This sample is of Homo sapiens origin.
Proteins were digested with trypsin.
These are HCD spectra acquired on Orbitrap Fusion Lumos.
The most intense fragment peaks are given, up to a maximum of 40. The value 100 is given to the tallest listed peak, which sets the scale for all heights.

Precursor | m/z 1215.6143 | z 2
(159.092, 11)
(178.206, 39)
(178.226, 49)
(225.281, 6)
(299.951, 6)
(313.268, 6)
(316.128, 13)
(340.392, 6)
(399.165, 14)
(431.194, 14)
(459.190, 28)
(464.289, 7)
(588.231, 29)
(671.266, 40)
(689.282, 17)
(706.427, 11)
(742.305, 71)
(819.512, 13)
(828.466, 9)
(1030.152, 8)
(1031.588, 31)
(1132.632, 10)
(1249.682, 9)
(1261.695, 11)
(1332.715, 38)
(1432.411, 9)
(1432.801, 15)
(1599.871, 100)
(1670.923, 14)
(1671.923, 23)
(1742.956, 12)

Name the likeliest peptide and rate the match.
[+42.0106]-TEWETAAPAVAETPDIK[+114.0429]LFGK
Estimated confidence: very strong
Other candidates: none

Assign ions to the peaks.
y4 464.289
y5 706.427
y6 819.512
y8 1031.588
y9 1132.632
y10 1261.695
y11 1332.715
y14 1599.871
y15 1670.923
b3 459.190
b4 588.231
b5 689.282
b5-H2O 671.266
b6-H2O 742.305
a3 431.194
int(EW) 316.128
int(PDIK[+114.0429]LF) 828.466
imm W 159.092
y15+i 1671.923

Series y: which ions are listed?
y4, y5, y6, y8, y9, y10, y11, y14 and y15.